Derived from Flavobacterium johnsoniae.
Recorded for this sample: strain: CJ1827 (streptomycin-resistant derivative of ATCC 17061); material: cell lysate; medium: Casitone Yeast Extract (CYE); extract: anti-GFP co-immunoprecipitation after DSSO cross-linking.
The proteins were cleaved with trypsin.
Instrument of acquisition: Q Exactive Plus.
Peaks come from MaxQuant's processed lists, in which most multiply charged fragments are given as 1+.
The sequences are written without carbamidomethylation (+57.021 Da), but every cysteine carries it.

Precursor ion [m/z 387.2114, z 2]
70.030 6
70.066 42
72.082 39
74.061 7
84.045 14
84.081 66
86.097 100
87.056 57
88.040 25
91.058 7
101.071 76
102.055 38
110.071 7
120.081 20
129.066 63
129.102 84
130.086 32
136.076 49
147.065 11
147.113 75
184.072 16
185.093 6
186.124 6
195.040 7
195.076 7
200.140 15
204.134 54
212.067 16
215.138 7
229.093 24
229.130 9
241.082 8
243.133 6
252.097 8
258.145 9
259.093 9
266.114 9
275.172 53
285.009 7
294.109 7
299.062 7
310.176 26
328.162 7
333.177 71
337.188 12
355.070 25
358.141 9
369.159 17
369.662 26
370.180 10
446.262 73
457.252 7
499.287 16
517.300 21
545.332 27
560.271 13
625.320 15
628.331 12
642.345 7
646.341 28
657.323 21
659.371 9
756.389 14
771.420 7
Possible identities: {"NNVLGEK": "98%"}
Modifications: none; Calculated mass: 772.4079 Da; Explained intensity: 47%; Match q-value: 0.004; Order taken from the database: G5-E6
Peaks accounted for: imm. V at 72.082 | imm. E-H2O at 84.045 | imm. K-NH3 at 84.081 | imm. L/I at 86.097 | a1+ at 87.056 | imm. E at 102.055 | y1-H2O+ at 129.102 | y1-NH3+ at 130.086 | y1+ at 147.113 | b2-NH3+ at 212.067 | b2+ at 229.093 | y2-H2O+ at 258.145 | b3+ at 328.162 | y3+ at 333.177 | y4+ at 446.262 | y5+ at 545.332 | y6-NH3+ at 642.345 | y6+ at 659.371